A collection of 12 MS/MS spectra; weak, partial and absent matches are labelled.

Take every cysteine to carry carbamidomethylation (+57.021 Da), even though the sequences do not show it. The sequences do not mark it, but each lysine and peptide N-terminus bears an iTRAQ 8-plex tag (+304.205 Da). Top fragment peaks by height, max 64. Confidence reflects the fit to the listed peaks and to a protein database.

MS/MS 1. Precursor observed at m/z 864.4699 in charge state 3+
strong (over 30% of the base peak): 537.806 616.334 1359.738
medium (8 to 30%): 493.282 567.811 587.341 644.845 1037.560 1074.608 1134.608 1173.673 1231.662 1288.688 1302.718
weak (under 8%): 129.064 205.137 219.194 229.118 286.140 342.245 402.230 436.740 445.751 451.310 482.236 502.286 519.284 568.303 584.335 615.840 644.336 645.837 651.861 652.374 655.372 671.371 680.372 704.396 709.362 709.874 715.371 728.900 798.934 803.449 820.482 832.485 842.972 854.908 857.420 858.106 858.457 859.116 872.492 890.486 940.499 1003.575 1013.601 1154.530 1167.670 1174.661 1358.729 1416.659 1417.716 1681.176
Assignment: GENVVSLAVEGPPPPSTM[Oxidation]GK via the M+1 peak - 99%
Assignments:
- 451.310: y1
- 655.372: y3
- 940.499: y6
- 1037.560: y7
- 519.284: y7^2+
- 1134.608: y8
- 567.811: y8^2+
- 1231.662: y9
- 616.334: y9^2+
- 1288.688: y10
- 644.845: y10^2+
- 1417.716: y11
- 709.362: y11^2+
- 704.396: b4
- 803.449: b5
- 890.486: b6
- 1003.575: b7
- 1074.608: b8
- 1173.673: b9
- 1302.718: b10
- 1359.738: b11
- 1167.670: y9-CH4SO
- 584.335: y9-CH4SO^2+
- 858.457: parent-NH3^3+
- 229.118: internal VE
- 286.140: internal VEG

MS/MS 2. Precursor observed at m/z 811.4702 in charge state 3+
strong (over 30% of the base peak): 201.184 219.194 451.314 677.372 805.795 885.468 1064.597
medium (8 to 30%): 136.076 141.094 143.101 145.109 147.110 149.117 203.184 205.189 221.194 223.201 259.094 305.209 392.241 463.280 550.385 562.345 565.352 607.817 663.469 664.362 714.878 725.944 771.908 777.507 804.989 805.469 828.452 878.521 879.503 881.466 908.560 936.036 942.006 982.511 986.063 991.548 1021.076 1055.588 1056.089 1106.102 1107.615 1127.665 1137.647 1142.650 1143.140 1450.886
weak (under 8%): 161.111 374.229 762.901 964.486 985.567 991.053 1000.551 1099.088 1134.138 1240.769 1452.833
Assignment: none found

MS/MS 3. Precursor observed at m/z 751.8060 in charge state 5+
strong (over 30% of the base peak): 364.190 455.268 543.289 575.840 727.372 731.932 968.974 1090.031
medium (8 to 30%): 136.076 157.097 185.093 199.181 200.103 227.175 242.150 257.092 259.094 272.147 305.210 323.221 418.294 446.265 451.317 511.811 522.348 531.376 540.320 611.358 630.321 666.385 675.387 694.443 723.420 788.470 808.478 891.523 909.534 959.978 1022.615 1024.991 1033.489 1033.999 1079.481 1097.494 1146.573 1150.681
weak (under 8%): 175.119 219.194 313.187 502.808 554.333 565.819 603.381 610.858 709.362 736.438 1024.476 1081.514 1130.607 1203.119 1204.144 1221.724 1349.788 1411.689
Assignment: LLYNTLGAAQLILEPEGELHDFATLPSPEAAR via the M+1 peak - 99%
Assignments:
- 175.119: y1
- 543.289: y5
- 272.147: y5^2+
- 630.321: y6
- 727.372: y7
- 364.190: y7^2+
- 1411.689: y13
- 968.974: y18^2+
- 1033.489: y19^2+
- 1090.031: y20^2+
- 1146.573: y21^2+
- 1203.119: y22^2+
- 418.294: b1
- 531.376: b2
- 694.443: b3
- 808.478: b4
- 909.534: b5
- 1022.615: b6
- 1150.681: b8
- 1221.724: b9
- 1349.788: b10
- 709.362: y7-H2O
- 959.978: y18-H2O^2+
- 1024.476: y19-H2O^2+
- 1024.991: y19-NH3^2+
- 1081.514: y20-NH3^2+
- 891.523: b5-H2O
- 157.097: internal PS-CO
- 185.093: internal PS
- 199.181: internal LI-CO
- 200.103: internal AQ
- 227.175: internal LI
- 242.150: internal QL
- 313.187: internal AQL
- 136.076: Imm-Y
- 305.210: intact tag
- 1033.999: y19^2+ iso1

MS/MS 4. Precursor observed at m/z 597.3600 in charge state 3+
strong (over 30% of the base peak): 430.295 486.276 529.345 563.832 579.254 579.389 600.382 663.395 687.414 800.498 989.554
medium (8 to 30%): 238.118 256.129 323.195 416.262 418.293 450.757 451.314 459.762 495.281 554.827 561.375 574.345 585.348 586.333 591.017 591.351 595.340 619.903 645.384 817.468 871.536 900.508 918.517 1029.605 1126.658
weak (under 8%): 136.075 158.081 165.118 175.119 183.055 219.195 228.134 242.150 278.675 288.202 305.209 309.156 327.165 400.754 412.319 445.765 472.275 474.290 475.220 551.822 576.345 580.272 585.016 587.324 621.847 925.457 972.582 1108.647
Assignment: LSSAPGTALSALQLR via the M+1 peak - 99%
Assignments:
- 175.119: y1
- 288.202: y2
- 416.262: y3
- 529.345: y4
- 600.382: y5
- 687.414: y6
- 800.498: y7
- 400.754: y7^2+
- 871.536: y8
- 972.582: y9
- 1029.605: y10
- 1126.658: y11
- 563.832: y11^2+
- 418.293: b1
- 663.395: b4
- 817.468: b6
- 918.517: b7
- 989.554: b8
- 1108.647: y11-H2O
- 554.827: y11-H2O^2+
- 574.345: b3-H2O
- 645.384: b4-H2O
- 900.508: b7-H2O
- 591.017: parent-H2O^3+
- 591.351: parent-NH3^3+
- 238.118: internal SAP-H2O
- 242.150: internal LQ
- 256.129: internal SAP
- 327.165: internal APGT

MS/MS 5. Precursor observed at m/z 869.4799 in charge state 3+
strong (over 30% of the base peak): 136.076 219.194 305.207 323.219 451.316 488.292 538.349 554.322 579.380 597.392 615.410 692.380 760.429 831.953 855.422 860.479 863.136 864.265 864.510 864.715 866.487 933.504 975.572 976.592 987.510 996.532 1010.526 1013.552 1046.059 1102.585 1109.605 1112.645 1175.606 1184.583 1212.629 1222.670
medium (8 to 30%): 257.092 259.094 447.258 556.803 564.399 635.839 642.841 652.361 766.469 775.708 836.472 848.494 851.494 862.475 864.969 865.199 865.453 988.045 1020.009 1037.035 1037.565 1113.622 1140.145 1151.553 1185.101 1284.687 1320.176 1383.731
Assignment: SVLDFFVN[Deamidated]GVLVDEDLSK via the M+1 peak - 90%
Assignments:
- 451.316: y1
- 538.349: y2
- 766.469: y4
- 1010.526: y6
- 1109.605: y7
- 1222.670: y8
- 866.487: b5
- 1013.552: b6
- 1112.645: b7
- 1284.687: b9
- 1383.731: b10
- 848.494: b5-H2O
- 863.136: parent-H2O^3+

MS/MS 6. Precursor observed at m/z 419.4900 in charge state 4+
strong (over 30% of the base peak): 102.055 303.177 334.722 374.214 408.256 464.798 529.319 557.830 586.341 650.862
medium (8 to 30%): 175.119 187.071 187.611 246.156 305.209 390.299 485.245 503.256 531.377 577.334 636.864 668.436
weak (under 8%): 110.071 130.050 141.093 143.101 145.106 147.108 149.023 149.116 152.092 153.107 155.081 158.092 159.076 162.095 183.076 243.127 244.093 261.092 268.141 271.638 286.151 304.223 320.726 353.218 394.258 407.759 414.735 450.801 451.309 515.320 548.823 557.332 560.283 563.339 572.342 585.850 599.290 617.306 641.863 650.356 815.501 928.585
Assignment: LLHFLEGGEAGAR via the M+1 peak - 99%
Assignments:
- 175.119: y1
- 246.156: y2
- 303.177: y3
- 152.092: y3^2+
- 374.214: y4
- 187.611: y4^2+
- 503.256: y5
- 560.283: y6
- 531.377: b2
- 668.436: b3
- 334.722: b3^2+
- 815.501: b4
- 408.256: b4^2+
- 928.585: b5
- 464.798: b5^2+
- 529.319: b6^2+
- 557.830: b7^2+
- 586.341: b8^2+
- 650.862: b9^2+
- 158.092: y1-NH3
- 286.151: y3-NH3
- 485.245: y5-H2O
- 243.127: y5-H2O^2+
- 271.638: y6-H2O^2+
- 599.290: y7-H2O
- 548.823: b7-H2O^2+
- 577.334: b8-H2O^2+
- 641.863: b9-H2O^2+
- 390.299: a1
- 414.735: parent-H2O^4+
- 159.076: internal EG-CO
- 187.071: internal EG
- 244.093: internal EGG
- 102.055: Imm-E
- 110.071: Imm-H
- 305.209: intact tag

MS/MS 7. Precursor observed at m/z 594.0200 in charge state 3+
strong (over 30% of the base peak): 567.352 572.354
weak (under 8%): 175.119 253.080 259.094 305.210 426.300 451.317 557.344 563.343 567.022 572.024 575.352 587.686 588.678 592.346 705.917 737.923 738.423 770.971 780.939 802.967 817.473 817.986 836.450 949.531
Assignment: AM[Oxidation]EALILLSSVRR via the M+1 peak - 55%
Assignments:
- 175.119: y1
- 836.450: b5
- 949.531: b6
- 802.967: b12^2+
- 572.354: parent-CH4SO^3+
- 587.686: parent-H2O^3+
- 305.210: intact tag

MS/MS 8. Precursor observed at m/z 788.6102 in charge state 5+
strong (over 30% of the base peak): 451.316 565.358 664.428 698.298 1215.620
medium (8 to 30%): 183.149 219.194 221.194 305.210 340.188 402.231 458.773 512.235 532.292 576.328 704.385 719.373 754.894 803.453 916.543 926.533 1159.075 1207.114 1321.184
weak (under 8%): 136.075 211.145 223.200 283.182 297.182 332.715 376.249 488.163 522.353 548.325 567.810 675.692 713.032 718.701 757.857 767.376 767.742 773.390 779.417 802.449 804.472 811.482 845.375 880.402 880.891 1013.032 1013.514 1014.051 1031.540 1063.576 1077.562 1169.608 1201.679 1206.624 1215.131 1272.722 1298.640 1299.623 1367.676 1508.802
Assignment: AAEQVLM[Oxidation]ADNDNKEYLPIEGDADFVNK via the M+1 peak - 98%
Assignments:
- 451.316: y1
- 565.358: y2
- 283.182: y2^2+
- 664.428: y3
- 332.715: y3^2+
- 811.482: y4
- 926.533: y5
- 1169.608: y8
- 1298.640: y9
- 1508.802: y11
- 754.894: y11^2+
- 376.249: b1
- 576.328: b3
- 704.385: b4
- 803.453: b5
- 916.543: b6
- 1063.576: b7
- 1013.032: b13^2+
- 1077.562: b14^2+
- 1159.075: b15^2+
- 1215.620: b16^2+
- 1206.624: b16-H2O^2+
- 1207.114: b16-NH3^2+
- 548.325: a3
- 183.149: internal LP-CO
- 211.145: internal LP
- 340.188: internal PIE
- 512.235: internal PIEGD
- 136.075: Imm-Y
- 305.210: intact tag

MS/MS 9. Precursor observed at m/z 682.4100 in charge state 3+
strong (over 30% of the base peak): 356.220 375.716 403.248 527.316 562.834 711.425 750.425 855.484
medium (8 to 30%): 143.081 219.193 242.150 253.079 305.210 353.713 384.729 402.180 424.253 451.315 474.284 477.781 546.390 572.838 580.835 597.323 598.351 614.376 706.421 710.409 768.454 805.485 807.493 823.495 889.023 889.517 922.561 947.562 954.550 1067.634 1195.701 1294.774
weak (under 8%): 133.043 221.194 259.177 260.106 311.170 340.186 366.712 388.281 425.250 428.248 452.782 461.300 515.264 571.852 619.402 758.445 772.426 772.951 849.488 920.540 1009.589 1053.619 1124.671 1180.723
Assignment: ILFEFVAAVPSDK via the M+1 peak - 99%
Assignments:
- 451.315: y1
- 750.425: y4
- 375.716: y4^2+
- 849.488: y5
- 425.250: y5^2+
- 920.540: y6
- 807.493: b4
- 954.550: b5
- 1053.619: b6
- 1124.671: b7
- 1195.701: b8
- 1294.774: b9
- 366.712: y4-H2O^2+
- 242.150: internal VAA
- 305.210: intact tag

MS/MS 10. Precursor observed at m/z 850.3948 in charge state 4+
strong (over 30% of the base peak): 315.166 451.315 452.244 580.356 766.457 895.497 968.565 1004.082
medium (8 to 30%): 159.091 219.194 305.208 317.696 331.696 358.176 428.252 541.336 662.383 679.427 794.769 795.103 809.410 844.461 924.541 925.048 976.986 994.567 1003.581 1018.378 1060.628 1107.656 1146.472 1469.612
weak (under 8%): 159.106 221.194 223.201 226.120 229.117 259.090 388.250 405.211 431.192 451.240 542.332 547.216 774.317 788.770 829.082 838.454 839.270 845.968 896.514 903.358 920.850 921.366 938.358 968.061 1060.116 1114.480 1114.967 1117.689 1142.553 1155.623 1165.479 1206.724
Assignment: M[Dioxidation]PLMWDDEDFEDM[Oxidation]ANVLVESVEK - 25% or MPLM[Dioxidation]WDDEDFEDM[Oxidation]ANVLVESVEK - 15%
The peaks do not settle the modification site.
Assignments, assuming the first:
- 451.315: y1
- 580.356: y2
- 679.427: y3
- 766.457: y4
- 895.497: y5
- 994.567: y6
- 1107.656: y7
- 1206.724: y8
- 809.410: b4
- 1469.612: b9
- 159.091: Imm-W
- 305.208: intact tag

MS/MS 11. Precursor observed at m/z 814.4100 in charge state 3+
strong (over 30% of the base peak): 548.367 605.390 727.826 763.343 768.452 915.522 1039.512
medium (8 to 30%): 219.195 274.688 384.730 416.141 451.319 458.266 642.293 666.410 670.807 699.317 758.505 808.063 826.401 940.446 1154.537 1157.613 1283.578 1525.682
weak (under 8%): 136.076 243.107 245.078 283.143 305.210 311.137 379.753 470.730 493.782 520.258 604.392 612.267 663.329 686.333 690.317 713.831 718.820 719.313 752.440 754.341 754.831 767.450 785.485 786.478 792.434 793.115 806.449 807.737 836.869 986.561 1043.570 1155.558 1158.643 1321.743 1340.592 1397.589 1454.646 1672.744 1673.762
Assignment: GWDYNVDEGGGAFYGPK via the M+1 peak - 99%
Assignments:
- 451.319: y1
- 548.367: y2
- 274.688: y2^2+
- 605.390: y3
- 768.452: y4
- 384.730: y4^2+
- 915.522: y5
- 458.266: y5^2+
- 986.561: y6
- 493.782: y6^2+
- 1043.570: y7
- 1157.613: y9
- 826.401: b4
- 940.446: b5
- 1039.512: b6
- 1154.537: b7
- 1283.578: b8
- 1340.592: b9
- 1454.646: b11
- 1525.682: b12
- 1672.744: b13
- 808.063: parent-H2O^3+
- 243.107: internal GGGA
- 245.078: internal DE
- 283.143: internal FY-CO
- 311.137: internal FY
- 136.076: Imm-Y
- 305.210: intact tag

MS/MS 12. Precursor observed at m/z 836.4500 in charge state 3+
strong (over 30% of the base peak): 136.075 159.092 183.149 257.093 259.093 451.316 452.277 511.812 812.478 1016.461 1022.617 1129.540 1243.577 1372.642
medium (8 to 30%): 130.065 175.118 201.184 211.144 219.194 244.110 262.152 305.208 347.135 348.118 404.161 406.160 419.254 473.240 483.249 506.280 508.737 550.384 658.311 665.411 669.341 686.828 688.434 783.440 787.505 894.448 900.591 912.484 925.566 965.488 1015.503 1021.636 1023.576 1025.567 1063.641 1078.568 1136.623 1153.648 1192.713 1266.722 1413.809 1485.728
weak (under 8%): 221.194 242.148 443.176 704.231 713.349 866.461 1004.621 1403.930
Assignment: NSYW[Dioxidation]ELWGLPLFDVK - 90%
Assignments:
- 451.316: y1
- 550.384: y2
- 665.411: y3
- 812.478: y4
- 925.566: y5
- 1022.617: y6
- 511.812: y6^2+
- 1192.713: y8
- 419.254: b1
- 506.280: b2
- 669.341: b3
- 1016.461: b5
- 1129.540: b6
- 1372.642: b8
- 1485.728: b9
- 183.149: internal LP-CO
- 211.144: internal LP
- 348.118: internal W[Dioxidation]E
- 473.240: internal PLFD
- 136.075: Imm-Y
- 159.092: Imm-W

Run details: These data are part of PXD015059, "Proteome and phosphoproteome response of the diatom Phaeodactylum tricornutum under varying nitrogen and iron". The sample comes from Phaeodactylum tricornutum. The protease used was trypsin. Acquisition was done on LTQ Orbitrap Velos.